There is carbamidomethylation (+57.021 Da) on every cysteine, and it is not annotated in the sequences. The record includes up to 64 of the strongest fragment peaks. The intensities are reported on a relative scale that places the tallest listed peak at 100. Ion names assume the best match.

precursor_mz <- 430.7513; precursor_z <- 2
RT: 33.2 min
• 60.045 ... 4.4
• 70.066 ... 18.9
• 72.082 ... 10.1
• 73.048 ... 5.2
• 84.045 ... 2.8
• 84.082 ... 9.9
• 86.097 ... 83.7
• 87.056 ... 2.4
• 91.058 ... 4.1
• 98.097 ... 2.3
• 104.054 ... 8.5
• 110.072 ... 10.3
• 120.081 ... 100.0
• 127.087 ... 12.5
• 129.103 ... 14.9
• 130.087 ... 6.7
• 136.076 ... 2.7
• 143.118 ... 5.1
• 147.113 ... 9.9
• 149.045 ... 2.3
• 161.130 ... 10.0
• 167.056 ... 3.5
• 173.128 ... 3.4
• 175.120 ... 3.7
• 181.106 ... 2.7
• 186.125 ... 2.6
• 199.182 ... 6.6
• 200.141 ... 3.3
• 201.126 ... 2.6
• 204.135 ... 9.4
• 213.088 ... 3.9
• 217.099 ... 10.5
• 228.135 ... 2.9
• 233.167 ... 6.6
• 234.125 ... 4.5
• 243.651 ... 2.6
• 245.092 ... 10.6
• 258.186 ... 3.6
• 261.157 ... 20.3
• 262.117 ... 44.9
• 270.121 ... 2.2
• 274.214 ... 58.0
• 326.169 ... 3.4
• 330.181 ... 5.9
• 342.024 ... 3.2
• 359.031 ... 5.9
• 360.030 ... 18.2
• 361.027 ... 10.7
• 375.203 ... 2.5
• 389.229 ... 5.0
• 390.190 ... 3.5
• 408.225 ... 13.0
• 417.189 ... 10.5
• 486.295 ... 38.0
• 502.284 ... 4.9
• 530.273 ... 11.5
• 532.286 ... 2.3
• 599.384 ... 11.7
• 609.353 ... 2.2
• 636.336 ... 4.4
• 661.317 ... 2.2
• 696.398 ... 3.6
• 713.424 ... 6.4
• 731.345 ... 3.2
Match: not identified
Observed mass: 859.488 Da

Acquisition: The sample is from Homo sapiens. Experimental condition: material: kidney biopsy, formalin-fixed paraffin-embedded; clinical group: focal segmental glomerulosclerosis (children). The digestion used trypsin. Data were collected with HCD fragmentation on Q Exactive HF.